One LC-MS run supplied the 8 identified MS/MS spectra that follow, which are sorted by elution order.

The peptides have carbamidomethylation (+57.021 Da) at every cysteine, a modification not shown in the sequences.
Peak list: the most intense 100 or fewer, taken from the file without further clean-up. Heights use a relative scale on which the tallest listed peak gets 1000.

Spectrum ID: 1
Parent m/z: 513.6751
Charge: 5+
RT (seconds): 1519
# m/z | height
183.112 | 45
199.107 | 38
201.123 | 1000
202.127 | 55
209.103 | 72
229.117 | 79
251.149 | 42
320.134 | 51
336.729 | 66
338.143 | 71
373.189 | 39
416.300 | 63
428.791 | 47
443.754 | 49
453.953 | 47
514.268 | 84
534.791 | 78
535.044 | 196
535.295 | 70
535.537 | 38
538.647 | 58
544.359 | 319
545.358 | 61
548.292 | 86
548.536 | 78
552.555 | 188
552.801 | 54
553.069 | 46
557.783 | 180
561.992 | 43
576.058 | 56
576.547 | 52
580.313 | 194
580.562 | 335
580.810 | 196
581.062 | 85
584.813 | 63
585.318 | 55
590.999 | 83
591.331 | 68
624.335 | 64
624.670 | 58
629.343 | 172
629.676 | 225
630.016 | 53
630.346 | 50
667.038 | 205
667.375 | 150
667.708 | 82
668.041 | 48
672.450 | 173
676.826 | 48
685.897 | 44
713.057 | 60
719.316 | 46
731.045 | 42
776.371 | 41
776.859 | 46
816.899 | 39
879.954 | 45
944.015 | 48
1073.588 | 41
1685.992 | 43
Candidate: DLEAHIDSANKNRDEAIKQLRK (0.90)
Fragment ions: {"416.300": "y3", "544.359": "y4", "672.450": "y5", "336.729": "y5++", "428.791": "y7++", "685.897": "y11++", "561.992": "y14+++", "590.999": "y15+++", "629.343": "y16+++", "667.038": "y17+++", "229.117": "b2", "201.123": "a2", "209.103": "int AH", "251.149": "int HI", "320.134": "int EAH-H2O", "338.143": "int EAH", "202.127": "a2 M+1", "545.358": "y4 M+1", "591.331": "y15+++ M+1", "629.676": "y16+++ M+1", "630.016": "y16+++ M+2", "630.346": "y16+++ M+3", "667.375": "y17+++ M+1", "667.708": "y17+++ M+2", "668.041": "y17+++ M+3"}

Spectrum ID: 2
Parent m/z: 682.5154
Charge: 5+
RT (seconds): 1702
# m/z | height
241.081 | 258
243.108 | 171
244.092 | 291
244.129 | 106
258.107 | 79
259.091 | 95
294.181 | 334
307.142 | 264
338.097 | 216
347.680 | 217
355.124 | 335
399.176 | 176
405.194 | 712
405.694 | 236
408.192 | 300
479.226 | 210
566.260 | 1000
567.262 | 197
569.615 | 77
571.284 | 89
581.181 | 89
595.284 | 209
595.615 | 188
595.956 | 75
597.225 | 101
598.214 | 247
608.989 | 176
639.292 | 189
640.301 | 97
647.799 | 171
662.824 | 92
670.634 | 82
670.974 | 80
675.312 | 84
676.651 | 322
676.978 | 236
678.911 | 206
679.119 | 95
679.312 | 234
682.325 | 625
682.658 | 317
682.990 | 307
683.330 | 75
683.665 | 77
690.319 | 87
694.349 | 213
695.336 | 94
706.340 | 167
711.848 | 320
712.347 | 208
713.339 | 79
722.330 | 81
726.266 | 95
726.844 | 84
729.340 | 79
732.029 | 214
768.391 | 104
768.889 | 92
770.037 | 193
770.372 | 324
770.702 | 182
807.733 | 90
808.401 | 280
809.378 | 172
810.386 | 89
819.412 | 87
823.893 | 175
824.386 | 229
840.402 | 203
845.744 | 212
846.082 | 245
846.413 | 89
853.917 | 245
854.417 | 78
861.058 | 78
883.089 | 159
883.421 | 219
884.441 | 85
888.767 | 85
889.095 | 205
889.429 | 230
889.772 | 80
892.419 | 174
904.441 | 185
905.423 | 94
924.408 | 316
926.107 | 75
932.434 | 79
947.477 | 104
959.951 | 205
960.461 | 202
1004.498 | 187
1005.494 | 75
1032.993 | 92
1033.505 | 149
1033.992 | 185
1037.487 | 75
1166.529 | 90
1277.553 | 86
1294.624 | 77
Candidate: QNENEEENLDKEQTGNLKQELDDKSATCK isolated at M+1 (0.90)
Fragment ions: {"307.142": "y2", "408.192": "y3", "479.226": "y4", "566.260": "y5", "694.349": "y6", "347.680": "y6++", "809.378": "y7", "405.194": "y7++", "924.408": "y8", "1037.487": "y9", "1166.529": "y10", "647.799": "y11++", "711.848": "y12++", "768.391": "y13++", "853.917": "y15++", "569.615": "y15+++", "904.441": "y16++", "1032.993": "y18++", "770.037": "y20+++", "807.733": "y21+++", "845.744": "y22+++", "888.767": "y23+++", "243.108": "b2", "1277.553": "y11-NH3", "639.292": "y11-NH3++", "959.951": "y17-NH3++", "355.124": "b3-NH3", "597.225": "b5-H2O", "598.214": "b5-NH3", "726.266": "b6-H2O", "678.911": "precursor-NH3^5", "241.081": "int EE-H2O", "244.092": "int NE", "244.129": "int DK", "258.107": "int EQ", "259.091": "int EE", "405.694": "y7++ M+1", "567.262": "y5 M+1", "712.347": "y12++ M+1", "768.889": "y13++ M+1", "770.372": "y20+++ M+1", "770.702": "y20+++ M+2", "810.386": "y7 M+1", "846.082": "y22+++ M+1", "846.413": "y22+++ M+2", "854.417": "y15++ M+1", "889.095": "y23+++ M+1", "889.429": "y23+++ M+2", "960.461": "y17-NH3++ M+1"}

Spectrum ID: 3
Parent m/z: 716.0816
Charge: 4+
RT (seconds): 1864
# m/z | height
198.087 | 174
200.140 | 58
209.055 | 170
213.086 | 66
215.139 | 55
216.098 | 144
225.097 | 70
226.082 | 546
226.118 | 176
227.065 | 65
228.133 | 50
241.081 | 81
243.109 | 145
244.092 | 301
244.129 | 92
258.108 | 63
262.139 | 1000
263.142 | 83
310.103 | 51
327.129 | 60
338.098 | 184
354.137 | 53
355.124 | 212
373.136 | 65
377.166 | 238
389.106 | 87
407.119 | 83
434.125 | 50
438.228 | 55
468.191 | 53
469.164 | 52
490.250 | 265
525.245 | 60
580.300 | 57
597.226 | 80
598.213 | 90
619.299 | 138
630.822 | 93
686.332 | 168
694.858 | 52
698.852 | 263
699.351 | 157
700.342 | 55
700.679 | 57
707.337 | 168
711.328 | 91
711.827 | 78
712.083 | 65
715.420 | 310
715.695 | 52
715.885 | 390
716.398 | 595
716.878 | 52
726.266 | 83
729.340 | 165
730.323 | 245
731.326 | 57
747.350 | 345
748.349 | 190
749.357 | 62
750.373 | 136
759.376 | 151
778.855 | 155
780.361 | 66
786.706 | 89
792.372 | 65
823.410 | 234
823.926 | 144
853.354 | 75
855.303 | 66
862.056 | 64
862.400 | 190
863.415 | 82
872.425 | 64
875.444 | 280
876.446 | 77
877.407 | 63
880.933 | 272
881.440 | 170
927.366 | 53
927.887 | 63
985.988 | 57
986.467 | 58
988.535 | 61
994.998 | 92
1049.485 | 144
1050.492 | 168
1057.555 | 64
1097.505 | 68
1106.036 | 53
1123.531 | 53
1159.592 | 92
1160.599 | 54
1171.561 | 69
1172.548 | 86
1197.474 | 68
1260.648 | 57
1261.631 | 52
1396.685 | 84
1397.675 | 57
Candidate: QNENEEENLDKEQTGNLKQELDDK isolated at M+1 (0.90)
Fragment ions: {"262.139": "y2", "377.166": "y3", "490.250": "y4", "619.299": "y5", "747.350": "y6", "875.444": "y7", "438.228": "y7++", "988.535": "y8", "1159.592": "y10", "580.300": "y10++", "1260.648": "y11", "630.822": "y11++", "694.858": "y12++", "759.376": "y13++", "823.410": "y14++", "880.933": "y15++", "1123.531": "y19++", "792.372": "y20+++", "243.109": "b2", "244.129": "y2-H2O", "729.340": "y6-H2O", "730.323": "y6-NH3", "686.332": "y12-NH3++", "750.373": "y13-H2O++", "872.425": "y15-NH3++", "985.988": "y17-NH3++", "1050.492": "y18-NH3++", "225.097": "b2-H2O", "226.082": "b2-NH3", "354.137": "b3-H2O", "355.124": "b3-NH3", "468.191": "b4-H2O", "469.164": "b4-NH3", "597.226": "b5-H2O", "598.213": "b5-NH3", "726.266": "b6-H2O", "855.303": "b7-H2O", "1197.474": "b10-H2O", "927.887": "b16-H2O++", "711.328": "precursor-H2O++++", "200.140": "int NL-CO", "216.098": "int NE-CO", "228.133": "int NL", "244.092": "int NE", "258.108": "int EQ", "373.136": "int ENE", "263.142": "y2 M+1", "731.326": "y6-NH3 M+1", "748.349": "y6 M+1", "749.357": "y6 M+2", "876.446": "y7 M+1", "881.440": "y15++ M+1", "1160.599": "y10 M+1"}

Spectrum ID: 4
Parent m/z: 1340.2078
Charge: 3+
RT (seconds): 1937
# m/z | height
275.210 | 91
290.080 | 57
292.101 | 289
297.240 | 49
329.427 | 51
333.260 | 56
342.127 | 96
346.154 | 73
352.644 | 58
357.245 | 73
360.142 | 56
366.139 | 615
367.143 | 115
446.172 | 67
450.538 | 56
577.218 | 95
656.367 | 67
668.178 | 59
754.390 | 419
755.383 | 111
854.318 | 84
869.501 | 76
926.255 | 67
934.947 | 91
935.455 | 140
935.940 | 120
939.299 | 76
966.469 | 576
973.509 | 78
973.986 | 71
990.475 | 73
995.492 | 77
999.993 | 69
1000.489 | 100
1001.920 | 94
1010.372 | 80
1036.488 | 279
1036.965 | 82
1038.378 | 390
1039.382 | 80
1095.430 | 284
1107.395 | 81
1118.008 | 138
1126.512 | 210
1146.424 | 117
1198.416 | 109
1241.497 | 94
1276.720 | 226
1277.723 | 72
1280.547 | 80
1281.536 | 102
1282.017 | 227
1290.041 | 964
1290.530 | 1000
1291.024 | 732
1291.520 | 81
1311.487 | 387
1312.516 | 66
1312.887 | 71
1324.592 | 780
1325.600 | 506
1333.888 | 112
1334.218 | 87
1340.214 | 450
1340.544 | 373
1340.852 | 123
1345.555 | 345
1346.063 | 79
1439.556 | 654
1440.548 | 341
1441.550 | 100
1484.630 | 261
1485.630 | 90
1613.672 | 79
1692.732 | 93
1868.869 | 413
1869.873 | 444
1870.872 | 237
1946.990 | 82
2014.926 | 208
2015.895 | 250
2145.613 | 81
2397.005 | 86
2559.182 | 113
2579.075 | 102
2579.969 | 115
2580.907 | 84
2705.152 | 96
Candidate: GKCECGSCVCIQPGSYGDTCEKCPTCPDACTFKK isolated at M+1 (0.90)
Fragment ions: {"275.210": "y2", "754.390": "y6", "966.469": "y8", "1126.512": "y9", "1324.592": "y11", "1484.630": "y12", "1001.920": "y16++", "1241.497": "y21++", "2579.075": "y22", "1290.041": "y22++", "346.154": "b3", "939.299": "b8", "1038.378": "b9", "1198.416": "b10", "1311.487": "b11", "1439.556": "b12", "1281.536": "y22-NH3++", "1345.555": "y23-NH3++", "1333.888": "precursor-H2O+++", "290.080": "int CE", "1039.382": "b9 M+1", "1325.600": "y11 M+1", "1334.218": "precursor-H2O+++ M+1", "1346.063": "y23-NH3++ M+1", "1440.548": "b12 M+1", "1441.550": "b12 M+2", "1485.630": "y12 M+1"}

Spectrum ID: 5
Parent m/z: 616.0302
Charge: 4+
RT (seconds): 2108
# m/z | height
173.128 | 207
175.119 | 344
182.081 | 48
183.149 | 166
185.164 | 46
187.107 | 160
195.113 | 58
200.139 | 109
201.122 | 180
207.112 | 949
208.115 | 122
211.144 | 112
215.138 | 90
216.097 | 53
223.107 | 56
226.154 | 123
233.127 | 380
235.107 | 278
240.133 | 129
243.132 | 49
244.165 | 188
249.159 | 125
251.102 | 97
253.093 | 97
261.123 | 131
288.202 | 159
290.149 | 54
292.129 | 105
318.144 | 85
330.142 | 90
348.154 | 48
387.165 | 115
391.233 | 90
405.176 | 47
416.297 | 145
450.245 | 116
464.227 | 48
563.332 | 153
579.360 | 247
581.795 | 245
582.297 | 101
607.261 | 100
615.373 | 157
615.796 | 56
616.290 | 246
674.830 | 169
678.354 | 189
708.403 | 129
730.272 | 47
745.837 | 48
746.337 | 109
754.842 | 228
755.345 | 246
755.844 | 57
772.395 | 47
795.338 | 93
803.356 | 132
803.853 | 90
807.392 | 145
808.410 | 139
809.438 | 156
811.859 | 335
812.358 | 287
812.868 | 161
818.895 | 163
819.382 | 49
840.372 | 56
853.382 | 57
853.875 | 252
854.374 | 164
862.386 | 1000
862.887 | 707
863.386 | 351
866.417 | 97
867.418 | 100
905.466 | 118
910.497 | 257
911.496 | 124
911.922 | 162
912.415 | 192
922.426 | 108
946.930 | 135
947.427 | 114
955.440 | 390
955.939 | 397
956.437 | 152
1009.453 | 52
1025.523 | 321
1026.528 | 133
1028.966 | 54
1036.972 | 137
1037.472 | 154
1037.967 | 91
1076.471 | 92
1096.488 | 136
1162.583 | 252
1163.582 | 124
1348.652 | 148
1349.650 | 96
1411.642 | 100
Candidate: AYGPYSVTNCGEHDTTEYKLR (0.99)
Fragment ions: {"175.119": "y1", "288.202": "y2", "416.297": "y3", "579.360": "y4", "708.403": "y5", "910.497": "y7", "1025.523": "y8", "1162.583": "y9", "581.795": "y9++", "1348.652": "y11", "674.830": "y11++", "754.842": "y12++", "811.859": "y13++", "862.386": "y14++", "911.922": "y15++", "955.440": "y16++", "1036.972": "y17++", "235.107": "b2", "292.129": "b3", "200.139": "y3-NH3++", "745.837": "y12-H2O++", "803.356": "y13-NH3++", "853.382": "y14-H2O++", "853.875": "y14-NH3++", "946.930": "y16-NH3++", "207.112": "a2", "173.128": "int VT-CO", "187.107": "int SV", "201.122": "int VT", "216.097": "int TN", "223.107": "int YS-CO", "233.127": "int PY-CO", "251.102": "int YS", "253.093": "int HD", "261.123": "int PY", "318.144": "int YGP", "330.142": "int PYS-H2O", "348.154": "int PYS", "405.176": "int GPYS", "208.115": "a2 M+1", "582.297": "y9++ M+1", "755.345": "y12++ M+1", "755.844": "y12++ M+2", "803.853": "y13-NH3++ M+1", "812.358": "y13++ M+1", "854.374": "y14-NH3++ M+1", "862.887": "y14++ M+1", "863.386": "y14++ M+2", "911.496": "y7 M+1", "947.427": "y16-NH3++ M+1", "955.939": "y16++ M+1", "956.437": "y16++ M+2", "1026.528": "y8 M+1", "1037.472": "y17++ M+1", "1037.967": "y17++ M+2", "1163.582": "y9 M+1", "1349.650": "y11 M+1"}

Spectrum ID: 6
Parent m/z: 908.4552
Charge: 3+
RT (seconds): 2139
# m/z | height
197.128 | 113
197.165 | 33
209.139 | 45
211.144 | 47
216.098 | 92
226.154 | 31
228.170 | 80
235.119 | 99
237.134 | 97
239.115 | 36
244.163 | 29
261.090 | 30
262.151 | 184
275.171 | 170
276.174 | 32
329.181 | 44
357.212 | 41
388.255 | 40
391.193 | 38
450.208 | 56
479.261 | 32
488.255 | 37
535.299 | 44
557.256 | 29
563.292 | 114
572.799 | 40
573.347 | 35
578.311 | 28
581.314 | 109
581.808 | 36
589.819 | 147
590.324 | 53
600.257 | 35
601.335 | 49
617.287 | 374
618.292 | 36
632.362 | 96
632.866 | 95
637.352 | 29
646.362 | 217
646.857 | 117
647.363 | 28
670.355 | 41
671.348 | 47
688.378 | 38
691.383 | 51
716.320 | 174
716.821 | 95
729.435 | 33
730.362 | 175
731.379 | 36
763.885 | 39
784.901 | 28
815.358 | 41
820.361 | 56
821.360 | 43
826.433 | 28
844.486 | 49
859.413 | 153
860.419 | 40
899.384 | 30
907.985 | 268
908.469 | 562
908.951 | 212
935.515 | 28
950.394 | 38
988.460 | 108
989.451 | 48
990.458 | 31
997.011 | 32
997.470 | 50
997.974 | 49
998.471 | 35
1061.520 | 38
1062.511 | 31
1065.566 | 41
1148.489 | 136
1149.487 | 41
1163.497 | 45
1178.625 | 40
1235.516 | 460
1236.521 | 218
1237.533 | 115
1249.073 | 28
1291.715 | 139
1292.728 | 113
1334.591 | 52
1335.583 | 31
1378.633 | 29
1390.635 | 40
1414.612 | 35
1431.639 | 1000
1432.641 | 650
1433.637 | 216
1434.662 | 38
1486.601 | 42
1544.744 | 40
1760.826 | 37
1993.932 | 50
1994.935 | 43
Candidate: KVEMLKPHSQIPVSCEELPEESR isolated at M+1 (0.90)
Fragment ions: {"262.151": "y2", "391.193": "y3", "617.287": "y5", "730.362": "y6", "859.413": "y7", "988.460": "y8", "1148.489": "y9", "1235.516": "y10", "1334.591": "y11", "1431.639": "y12", "716.320": "y12++", "1544.744": "y13", "1993.932": "y17", "997.470": "y17++", "1061.520": "y18++", "228.170": "b2", "357.212": "b3", "488.255": "b4", "601.335": "b5", "729.435": "b6", "1178.625": "b10", "589.819": "b10++", "1291.715": "b11", "646.362": "b11++", "997.011": "b17++", "600.257": "y5-NH3", "1414.612": "y12-NH3", "211.144": "b2-NH3", "581.314": "b10-NH3++", "637.352": "b11-H2O++", "573.347": "a5", "197.128": "int PV", "216.098": "int SQ", "226.154": "int KP", "235.119": "int PH", "261.090": "int EM", "329.181": "int SQI", "450.208": "int PHSQ", "563.292": "int PHSQI", "590.324": "b10++ M+1", "618.292": "y5 M+1", "716.821": "y12++ M+1", "860.419": "y7 M+1", "997.974": "y17++ M+1", "998.471": "y17++ M+2", "1149.487": "y9 M+1", "1236.521": "y10 M+1", "1237.533": "y10 M+2", "1292.728": "b11 M+1", "1335.583": "y11 M+1", "1432.641": "y12 M+1", "1433.637": "y12 M+2", "1994.935": "y17 M+1"}

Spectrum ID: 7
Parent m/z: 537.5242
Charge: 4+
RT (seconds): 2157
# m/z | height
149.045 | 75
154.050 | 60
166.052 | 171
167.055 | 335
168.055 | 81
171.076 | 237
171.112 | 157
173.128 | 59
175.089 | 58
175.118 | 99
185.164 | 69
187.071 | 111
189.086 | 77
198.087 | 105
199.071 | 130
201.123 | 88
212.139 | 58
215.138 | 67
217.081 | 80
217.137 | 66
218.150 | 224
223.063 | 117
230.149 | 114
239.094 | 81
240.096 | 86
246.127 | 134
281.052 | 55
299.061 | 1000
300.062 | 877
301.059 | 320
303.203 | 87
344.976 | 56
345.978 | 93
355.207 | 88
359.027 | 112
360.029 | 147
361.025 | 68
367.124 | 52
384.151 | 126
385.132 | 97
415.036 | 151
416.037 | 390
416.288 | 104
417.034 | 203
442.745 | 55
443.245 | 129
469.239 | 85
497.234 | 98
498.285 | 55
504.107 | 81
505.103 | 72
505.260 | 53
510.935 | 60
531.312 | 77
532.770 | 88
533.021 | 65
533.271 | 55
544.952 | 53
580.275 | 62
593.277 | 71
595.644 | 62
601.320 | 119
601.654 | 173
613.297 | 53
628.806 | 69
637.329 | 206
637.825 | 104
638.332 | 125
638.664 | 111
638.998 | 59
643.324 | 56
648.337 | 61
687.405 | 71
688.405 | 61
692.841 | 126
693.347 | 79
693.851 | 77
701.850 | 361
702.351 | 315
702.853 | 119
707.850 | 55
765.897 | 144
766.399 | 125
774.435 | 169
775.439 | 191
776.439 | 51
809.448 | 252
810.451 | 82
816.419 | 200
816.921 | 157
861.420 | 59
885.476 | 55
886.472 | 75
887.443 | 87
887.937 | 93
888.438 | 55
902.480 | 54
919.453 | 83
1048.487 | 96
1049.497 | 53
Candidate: QSEGLTKEYDRLLEEHAK isolated at M+1 (0.90)
Fragment ions: {"218.150": "y2", "355.207": "y3", "613.297": "y5", "498.285": "y8++", "637.329": "y10++", "701.850": "y11++", "765.897": "y12++", "510.935": "y12+++", "816.419": "y13++", "601.320": "y15+++", "505.260": "y17++++", "201.123": "y2-NH3", "692.841": "y11-H2O++", "198.087": "b2-H2O", "199.071": "b2-NH3", "384.151": "b4-H2O", "385.132": "b4-NH3", "497.234": "b5-H2O", "887.443": "b15-H2O++", "532.770": "precursor-H2O++++", "533.021": "precursor-NH3++++", "533.271": "precursor-NH3++++ M+1", "601.654": "y15+++ M+1", "637.825": "y10++ M+1", "638.332": "y10++ M+2", "693.347": "y11-H2O++ M+1", "693.851": "y11-H2O++ M+2", "702.351": "y11++ M+1", "702.853": "y11++ M+2", "766.399": "y12++ M+1", "816.921": "y13++ M+1", "887.937": "b15-H2O++ M+1", "888.438": "b15-H2O++ M+2"}

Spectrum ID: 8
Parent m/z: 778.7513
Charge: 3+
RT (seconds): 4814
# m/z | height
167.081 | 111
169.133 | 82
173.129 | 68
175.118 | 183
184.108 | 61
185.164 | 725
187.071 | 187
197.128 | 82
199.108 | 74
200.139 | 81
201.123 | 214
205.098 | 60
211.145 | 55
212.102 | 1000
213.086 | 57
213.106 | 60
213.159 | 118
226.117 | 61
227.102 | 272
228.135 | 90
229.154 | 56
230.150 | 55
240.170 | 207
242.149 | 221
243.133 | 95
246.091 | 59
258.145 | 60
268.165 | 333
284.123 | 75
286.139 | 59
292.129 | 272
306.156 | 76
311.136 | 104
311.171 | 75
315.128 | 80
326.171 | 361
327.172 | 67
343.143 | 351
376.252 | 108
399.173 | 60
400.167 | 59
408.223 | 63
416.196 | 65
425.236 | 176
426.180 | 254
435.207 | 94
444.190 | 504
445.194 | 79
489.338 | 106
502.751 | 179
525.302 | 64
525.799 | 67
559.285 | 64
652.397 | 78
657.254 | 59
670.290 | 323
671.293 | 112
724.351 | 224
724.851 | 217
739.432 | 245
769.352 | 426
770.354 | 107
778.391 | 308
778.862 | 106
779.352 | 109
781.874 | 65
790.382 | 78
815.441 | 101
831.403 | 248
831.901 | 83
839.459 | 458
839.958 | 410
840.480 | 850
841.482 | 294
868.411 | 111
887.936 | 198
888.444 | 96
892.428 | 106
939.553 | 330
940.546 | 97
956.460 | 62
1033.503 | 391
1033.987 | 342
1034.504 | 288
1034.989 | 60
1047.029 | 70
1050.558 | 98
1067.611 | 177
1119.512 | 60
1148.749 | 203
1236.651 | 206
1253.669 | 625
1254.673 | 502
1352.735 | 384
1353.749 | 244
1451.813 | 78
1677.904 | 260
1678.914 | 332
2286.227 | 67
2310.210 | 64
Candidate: LVPNMTPEVVGEQVTSYLTKK isolated at M+1 (0.85)
Fragment ions: {"376.252": "y3", "489.338": "y4", "652.397": "y5", "739.432": "y6", "840.480": "y7", "939.553": "y8", "1067.611": "y9", "1253.669": "y11", "1352.735": "y12", "1451.813": "y13", "1677.904": "y15", "839.459": "y15++", "213.159": "b2", "525.302": "y9-H2O++", "525.799": "y9-NH3++", "1236.651": "y11-NH3", "185.164": "a2", "286.139": "int VGE", "311.171": "int VPN", "315.128": "int GEQ", "326.171": "int PEV", "343.143": "int PNM", "425.236": "int PEVV", "444.190": "int PNMT", "670.290": "int PNMTPE", "327.172": "int PEV M+1", "445.194": "int PNMT M+1", "671.293": "int PNMTPE M+1", "839.958": "y15++ M+1", "841.482": "y7 M+1", "1254.673": "y11 M+1", "1353.749": "y12 M+1", "1678.914": "y15 M+1"}

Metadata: The sample was obtained from Homo sapiens. The sample: clinical group: rheumatoid arthritis; material: CD4+ T cells; treatment: tocilizumab; time: 4 months; method: LC-MS/MS Q Exactive. Protease: trypsin. Fragmentation was done with HCD.